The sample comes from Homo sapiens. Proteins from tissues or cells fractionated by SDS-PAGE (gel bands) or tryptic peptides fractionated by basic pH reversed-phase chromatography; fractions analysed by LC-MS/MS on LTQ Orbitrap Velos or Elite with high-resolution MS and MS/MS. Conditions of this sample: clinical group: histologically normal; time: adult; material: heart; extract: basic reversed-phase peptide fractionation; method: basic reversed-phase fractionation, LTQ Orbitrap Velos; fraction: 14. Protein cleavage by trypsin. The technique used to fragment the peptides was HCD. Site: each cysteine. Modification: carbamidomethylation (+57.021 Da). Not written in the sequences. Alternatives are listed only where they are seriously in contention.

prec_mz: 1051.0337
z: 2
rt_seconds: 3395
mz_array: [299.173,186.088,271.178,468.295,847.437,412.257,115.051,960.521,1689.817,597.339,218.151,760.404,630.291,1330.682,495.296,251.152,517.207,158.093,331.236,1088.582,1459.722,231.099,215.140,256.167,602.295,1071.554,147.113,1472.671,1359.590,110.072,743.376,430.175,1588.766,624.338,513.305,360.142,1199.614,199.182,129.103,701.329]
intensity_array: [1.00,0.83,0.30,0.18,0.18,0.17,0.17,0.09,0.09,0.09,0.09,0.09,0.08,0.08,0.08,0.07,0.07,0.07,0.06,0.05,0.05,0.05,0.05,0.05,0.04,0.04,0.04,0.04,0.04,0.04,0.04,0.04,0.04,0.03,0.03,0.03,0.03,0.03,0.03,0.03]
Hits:
* [Carbamyl]-AALITEENQQLSYEHIAK [99%]
Modified residues: carbamylation on the N-terminus; Theoretical neutral mass: 2100.0487 Da; Precursor error: +2.0 ppm; Explained intensity: 93%; Backbone bonds with an ion: 16 of 17
Fragment matches: 110.072 imm(H), 115.051 b(1), 129.103 y(1)-H2O, 147.113 y(1), 158.093 a(2), 186.088 b(2), 215.140 internal IT, 218.151 y(2), 231.099 internal TE, 251.152 internal HI, 271.178 a(3), 299.173 b(3), 331.236 y(3), 360.142 internal TEE, 412.257 b(4), 430.175 internal YEH, 468.295 y(4), 495.296 b(5)-H2O, 513.305 b(5), 517.207 internal SYEH, 597.339 y(5), 624.338 b(6)-H2O, 743.376 y(6)-NH3, 760.404 y(6), 847.437 y(7), 960.521 y(8), 1071.554 y(9)-NH3, 1088.582 y(9), 1199.614 y(10)-NH3, 1330.682 y(11), 1459.722 y(12), 1588.766 y(13), 1689.817 y(14)